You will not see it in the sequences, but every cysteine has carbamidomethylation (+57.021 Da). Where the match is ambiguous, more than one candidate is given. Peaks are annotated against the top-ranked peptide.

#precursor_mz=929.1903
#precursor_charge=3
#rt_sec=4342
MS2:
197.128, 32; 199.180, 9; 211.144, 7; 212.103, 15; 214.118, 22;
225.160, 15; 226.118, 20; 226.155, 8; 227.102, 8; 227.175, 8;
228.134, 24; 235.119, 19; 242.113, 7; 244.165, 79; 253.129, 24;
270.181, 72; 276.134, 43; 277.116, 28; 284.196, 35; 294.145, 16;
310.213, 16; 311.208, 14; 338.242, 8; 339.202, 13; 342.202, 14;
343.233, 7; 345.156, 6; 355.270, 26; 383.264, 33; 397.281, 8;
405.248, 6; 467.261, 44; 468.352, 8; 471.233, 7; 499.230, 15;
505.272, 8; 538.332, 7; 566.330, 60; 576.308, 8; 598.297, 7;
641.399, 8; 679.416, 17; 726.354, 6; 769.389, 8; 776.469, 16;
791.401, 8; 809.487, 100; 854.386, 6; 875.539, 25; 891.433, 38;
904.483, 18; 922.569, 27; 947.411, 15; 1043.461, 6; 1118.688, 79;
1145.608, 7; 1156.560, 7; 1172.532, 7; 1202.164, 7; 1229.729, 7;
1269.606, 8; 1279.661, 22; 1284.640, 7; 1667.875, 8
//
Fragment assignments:
ion	m/z
internal-PAG	226.118
y2-H2O	226.155
y2	244.165
b3	270.181
internal-GIL	284.196
internal-PVL	310.213
internal-LPAG	339.202
internal-LLD	342.202
y3	343.233
a4	355.270
b4	383.264
internal-GILL	397.281
y8++	405.248
internal-PAGLQ	467.261
internal-PAGLQV	566.330
y6	641.399
y8	809.487
y9	922.569
y11	1118.688
y22++	1145.608
y23++	1202.164
y12-NH3	1229.729
b16	1667.875
Candidate sequences:
  VGILLDEASGVNKN(+0.98)QQPVLPAGLQVPK	20%
  VGILLDEASGVN(+0.98)KNQQPVLPAGLQVPK	20%
  VGILLDEASGVNKNQQPVLPAGLQVPK via the M+1 peak	20%
  VGILLDEASGVNKNQQ(+0.98)PVLPAGLQVPK	15%
  other	25%

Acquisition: The sample was taken from Homo sapiens. Recorded for this sample: clinical group: rheumatoid arthritis; material: CD4+ T cells; treatment: tocilizumab; time: 4 months; method: LC-MS/MS Q Exactive. The protease here was trypsin. Fragmentation was carried out by HCD.